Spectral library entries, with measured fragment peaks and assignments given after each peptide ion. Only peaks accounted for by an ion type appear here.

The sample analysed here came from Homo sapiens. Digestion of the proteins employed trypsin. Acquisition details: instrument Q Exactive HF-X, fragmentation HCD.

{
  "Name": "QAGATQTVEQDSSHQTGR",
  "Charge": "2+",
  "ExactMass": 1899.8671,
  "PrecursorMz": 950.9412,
  "peaks": {"200.10": [21, "b2"], "212.10": [26, "internal TQ-H2O"], "230.11": [21, "internal TQ"], "232.14": [28, "y2"], "239.11": [8, "b3-H2O"], "240.10": [10, "b3-NH3"], "257.12": [17, "b3"], "310.15": [11, "b4-H2O"], "311.14": [24, "b4-NH3"], "328.16": [14, "b4"], "333.19": [21, "y3"], "411.20": [17, "b5-H2O"], "412.18": [34, "b5-NH3"], "429.21": [12, "b5"], "461.25": [37, "y4"], "540.24": [12, "b6-NH3"], "598.31": [23, "y5"], "622.29": [11, "y11^2+"], "641.29": [23, "b7-NH3"], "672.80": [12, "y12^2+"], "685.34": [21, "y6"], "739.37": [12, "b8-H2O"], "772.37": [88, "y7"], "787.36": [11, "y14^2+"], "851.39": [34, "y16^2+"], "887.40": [39, "y8"], "941.94": [72, "precursor-H2O^2+"], "942.43": [100, "precursor-NH3^2+"], "998.43": [11, "y9-NH3"], "1015.45": [53, "y9"], "1126.48": [11, "y10-H2O"], "1144.50": [91, "y10"], "1243.56": [53, "y11"], "1344.62": [51, "y12"], "1472.66": [28, "y13"], "1573.71": [19, "y14"], "1701.77": [14, "y16"]}
}
Conf.: firm

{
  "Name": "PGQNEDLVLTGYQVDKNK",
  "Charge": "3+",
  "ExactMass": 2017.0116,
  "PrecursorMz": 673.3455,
  "peaks": {"101.07": [29, "imm(Q)"], "129.10": [61, "y1-H2O"], "136.08": [100, "imm(Y)"], "147.11": [25, "y1"], "244.13": [32, "y2-NH3"], "261.16": [23, "y2"], "283.14": [28, "b3"], "389.25": [60, "y3"], "476.25": [36, "y8^2+"], "504.27": [24, "y4"], "526.77": [22, "y9^2+"], "603.35": [37, "y5"], "623.24": [36, "b6-H2O"], "641.25": [92, "b6"], "754.33": [64, "b7"], "853.40": [83, "b8"], "951.49": [54, "y8"], "1052.53": [92, "y9"]}
}
Conf.: firm